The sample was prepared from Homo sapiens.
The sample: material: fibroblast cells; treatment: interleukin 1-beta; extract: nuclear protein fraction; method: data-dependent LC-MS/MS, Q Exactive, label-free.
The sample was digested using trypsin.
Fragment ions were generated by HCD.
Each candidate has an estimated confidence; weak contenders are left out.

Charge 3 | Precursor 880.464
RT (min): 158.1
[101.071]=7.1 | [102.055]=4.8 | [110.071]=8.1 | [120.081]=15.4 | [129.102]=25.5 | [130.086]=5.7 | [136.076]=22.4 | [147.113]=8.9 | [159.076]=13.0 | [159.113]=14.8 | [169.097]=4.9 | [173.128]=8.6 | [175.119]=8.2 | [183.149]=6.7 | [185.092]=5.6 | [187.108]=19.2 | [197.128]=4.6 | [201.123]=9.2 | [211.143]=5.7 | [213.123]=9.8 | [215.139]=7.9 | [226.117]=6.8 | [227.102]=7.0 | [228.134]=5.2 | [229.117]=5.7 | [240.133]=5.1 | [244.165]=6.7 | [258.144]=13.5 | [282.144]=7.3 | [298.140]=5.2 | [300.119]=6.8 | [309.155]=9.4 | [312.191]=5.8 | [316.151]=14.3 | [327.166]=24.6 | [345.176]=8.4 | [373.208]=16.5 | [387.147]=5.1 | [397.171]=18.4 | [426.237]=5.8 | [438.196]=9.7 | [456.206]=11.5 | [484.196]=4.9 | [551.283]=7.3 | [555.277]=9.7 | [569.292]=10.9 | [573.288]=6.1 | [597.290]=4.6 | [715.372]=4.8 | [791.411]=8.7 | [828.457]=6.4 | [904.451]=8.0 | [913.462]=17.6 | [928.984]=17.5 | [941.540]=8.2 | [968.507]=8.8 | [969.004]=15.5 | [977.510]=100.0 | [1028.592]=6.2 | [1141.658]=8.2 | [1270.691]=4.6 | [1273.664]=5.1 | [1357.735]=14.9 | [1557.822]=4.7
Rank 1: TGVSVEIPPSDSISETVILRGEPEK
How sure: 0.99
Calculated monoisotopic mass: 2638.3701 Da; Matched intensity: 66%; From protein: Vigilin (HDLBP, Q00341); Residues: 325-349; Organism: Homo sapiens; Precursor neutral mass: 2638.370 Da; Order not fixed by the main ion series: T1-G2, V5-E6, P9-I13, T16-V17, R20-E22, P23-E24
Peak annotations:
[101.071]=7.1 <none> | [102.055]=4.8 <Imm-E> | [110.071]=8.1 <none> | [120.081]=15.4 <none> | [129.102]=25.5 <y1-H2O> | [130.086]=5.7 <y1-NH3> | [136.076]=22.4 <none> | [147.113]=8.9 <y1> | [159.076]=13.0 <b2> | [159.113]=14.8 <none> | [169.097]=4.9 <none> | [173.128]=8.6 <int. SI-CO> | [175.119]=8.2 <none> | [183.149]=6.7 <int. IP-CO> | [185.092]=5.6 <int. PS> | [187.108]=19.2 <y3++> | [197.128]=4.6 <none> | [201.123]=9.2 <int. SI> | [211.143]=5.7 <int. IP> | [213.123]=9.8 <none> | [215.139]=7.9 <none> | [226.117]=6.8 <none> | [227.102]=7.0 <int. EP> | [228.134]=5.2 <none> | [229.117]=5.7 <int. VE> | [240.133]=5.1 <b3-H2O> | [244.165]=6.7 <none> | [258.144]=13.5 <b3> | [282.144]=7.3 <int. PPS> | [298.140]=5.2 <int. SVE-H2O> | [300.119]=6.8 <int. PSD> | [309.155]=9.4 <none> | [312.191]=5.8 <none> | [316.151]=14.3 <int. SVE> | [327.166]=24.6 <b4-H2O> | [345.176]=8.4 <b4> | [373.208]=16.5 <y3> | [387.147]=5.1 <none> | [397.171]=18.4 <int. PPSD> | [426.237]=5.8 <b5-H2O> | [438.196]=9.7 <none> | [456.206]=11.5 <none> | [484.196]=4.9 <none> | [551.283]=7.3 <none> | [555.277]=9.7 <b6-H2O> | [569.292]=10.9 <none> | [573.288]=6.1 <b6> | [597.290]=4.6 <int. PPSDSI> | [715.372]=4.8 <y6> | [791.411]=8.7 <none> | [828.457]=6.4 <y7> | [904.451]=8.0 <none> | [913.462]=17.6 <none> | [928.984]=17.5 <y17++> | [941.540]=8.2 <y8> | [968.507]=8.8 <y18-H2O++> | [969.004]=15.5 <y18-NH3++> | [977.510]=100.0 <y18++> | [1028.592]=6.2 <none> | [1141.658]=8.2 <y10> | [1270.691]=4.6 <y11> | [1273.664]=5.1 <none> | [1357.735]=14.9 <y12> | [1557.822]=4.7 <none>